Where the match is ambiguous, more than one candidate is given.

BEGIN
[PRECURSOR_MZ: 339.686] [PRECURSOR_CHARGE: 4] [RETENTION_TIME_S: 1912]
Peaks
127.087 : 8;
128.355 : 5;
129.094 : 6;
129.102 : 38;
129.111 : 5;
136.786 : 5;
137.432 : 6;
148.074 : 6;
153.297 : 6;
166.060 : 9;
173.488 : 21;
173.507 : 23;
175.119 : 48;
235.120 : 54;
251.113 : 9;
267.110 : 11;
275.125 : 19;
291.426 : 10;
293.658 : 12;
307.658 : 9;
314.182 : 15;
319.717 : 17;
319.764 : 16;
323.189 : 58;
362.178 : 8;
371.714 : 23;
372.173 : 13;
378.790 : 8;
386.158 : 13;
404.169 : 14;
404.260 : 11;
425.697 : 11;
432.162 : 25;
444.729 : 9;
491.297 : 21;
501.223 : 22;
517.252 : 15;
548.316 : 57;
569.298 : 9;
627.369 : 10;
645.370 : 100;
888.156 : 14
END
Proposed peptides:
- PHHELPPGSTKR, 99%
PTMs: none
Share of listed intensity explained: 65%
Backbone bonds with an ion: 9 of 11
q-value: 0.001
Organism: Homo sapiens
Neutral mass: 1354.715 Da
Specificity: one end was not made by the enzyme
Order taken from the database: P1-H2, T10-K11
Peak assignments: 175.12 y1+, 235.12 b2+, 251.11 b4++, 267.11 internal-HE, 275.13 internal-HH, 307.66 b5++, 314.18 y6-H2O++, 323.19 y6++, 371.71 y7++, 372.17 b3+, 386.16 internal-HHE-H2O, 404.17 internal-HHE, 404.26 y3+, 491.30 y4+, 501.22 b4+, 517.25 internal-HHEL, 548.32 y5+, 627.37 y6-H2O+, 645.37 y6+

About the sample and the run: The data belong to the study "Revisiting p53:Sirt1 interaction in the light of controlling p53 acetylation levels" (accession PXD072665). The sample comes from Homo sapiens. Recorded for this sample: material: recombinant acetylated p53 with Sirt1; genotype: p53 wild type (tetrameric), acetylated by p300; treatment: Sirt1 deacetylation with NAD+; time: 0 min after Sirt1 addition; extract: ArgC digest. The fragmentation method was HCD.